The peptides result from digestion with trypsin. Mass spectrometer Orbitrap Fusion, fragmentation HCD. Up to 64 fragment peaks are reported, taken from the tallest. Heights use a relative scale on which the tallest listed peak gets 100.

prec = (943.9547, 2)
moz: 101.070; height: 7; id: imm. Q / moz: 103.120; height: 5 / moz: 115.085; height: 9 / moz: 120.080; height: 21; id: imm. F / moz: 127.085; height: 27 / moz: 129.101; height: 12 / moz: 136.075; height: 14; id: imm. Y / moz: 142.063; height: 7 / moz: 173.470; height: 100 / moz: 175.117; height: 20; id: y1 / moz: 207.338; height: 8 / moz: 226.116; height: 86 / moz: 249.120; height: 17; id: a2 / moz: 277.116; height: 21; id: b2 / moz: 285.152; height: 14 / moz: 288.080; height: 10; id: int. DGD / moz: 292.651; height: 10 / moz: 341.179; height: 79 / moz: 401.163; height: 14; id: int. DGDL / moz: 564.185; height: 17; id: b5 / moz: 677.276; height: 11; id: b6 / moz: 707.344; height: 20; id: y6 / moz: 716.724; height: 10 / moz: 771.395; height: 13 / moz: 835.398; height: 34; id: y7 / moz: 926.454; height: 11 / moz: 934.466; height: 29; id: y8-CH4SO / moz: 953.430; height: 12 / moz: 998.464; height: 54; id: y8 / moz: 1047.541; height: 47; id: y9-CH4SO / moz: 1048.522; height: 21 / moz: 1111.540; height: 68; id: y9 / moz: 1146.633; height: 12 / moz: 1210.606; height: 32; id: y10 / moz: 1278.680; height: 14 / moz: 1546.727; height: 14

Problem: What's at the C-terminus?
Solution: R = arginine.

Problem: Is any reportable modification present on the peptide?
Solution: Yes. To be listed: oxidation on M14.

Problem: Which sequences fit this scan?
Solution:
* FEDGDLVLYQSNAM[Oxidation]LR - firm

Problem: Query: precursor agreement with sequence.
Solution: The calculated value is m/z 943.9513, and the resulting error is +3.6 ppm.

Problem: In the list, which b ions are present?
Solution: b2, b5 and b6.

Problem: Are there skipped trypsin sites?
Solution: No missed sites.